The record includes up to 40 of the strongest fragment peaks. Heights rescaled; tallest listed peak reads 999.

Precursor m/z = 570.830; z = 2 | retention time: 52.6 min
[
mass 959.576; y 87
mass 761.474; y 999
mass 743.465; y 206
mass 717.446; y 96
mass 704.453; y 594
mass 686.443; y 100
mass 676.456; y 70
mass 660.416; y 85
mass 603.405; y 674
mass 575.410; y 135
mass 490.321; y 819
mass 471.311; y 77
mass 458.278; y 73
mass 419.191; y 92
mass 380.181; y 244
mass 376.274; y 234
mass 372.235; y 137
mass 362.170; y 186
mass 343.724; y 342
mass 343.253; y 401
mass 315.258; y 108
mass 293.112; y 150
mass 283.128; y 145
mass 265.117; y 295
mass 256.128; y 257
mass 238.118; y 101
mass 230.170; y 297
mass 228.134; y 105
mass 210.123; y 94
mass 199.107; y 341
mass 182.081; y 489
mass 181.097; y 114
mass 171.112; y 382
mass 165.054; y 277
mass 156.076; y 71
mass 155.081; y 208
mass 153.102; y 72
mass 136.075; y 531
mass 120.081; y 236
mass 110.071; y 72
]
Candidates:
1. (tmt)-LFITGPTY [99%]
Molecular formula: C53[13C]4H86N9[15N]O14 | Matched intensity: 81% | Cleavages seen: 7 of 7 | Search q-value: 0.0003 | Neutral mass: 1139.645 Da | Specificity: one end was not made by the enzyme | Residues whose order the peaks leave open: none
Ions assigned:
y1+	182.08
y2+	283.13
y3+	380.18
b1+	343.25
b2+	490.32
b3+	603.41
b4+	704.45
b5+	761.47
b7+	959.58
y2-H2O+	265.12
y3-H2O+	362.17
y4-H2O+	419.19
b4-H2O+	686.44
b5-H2O+	743.47
a1+	315.26
a3+	575.41
a4+	676.46
internal-GP	155.08
internal-PT-CO	171.11
internal-PT-H2O	181.10
internal-PT	199.11
internal-TGP-H2O	238.12
internal-TGP	256.13
imm F	120.08
imm Y	136.08
tag ion	230.17

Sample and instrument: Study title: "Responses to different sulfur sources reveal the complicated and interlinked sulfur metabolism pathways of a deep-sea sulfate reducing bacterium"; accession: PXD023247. The sample was obtained from Oceanidesulfovibrio marinus. The sample: run type: fraction series; strain: CS1; material: cells. The digesting enzyme was trypsin. Run on Q Exactive Plus, fragmented with HCD.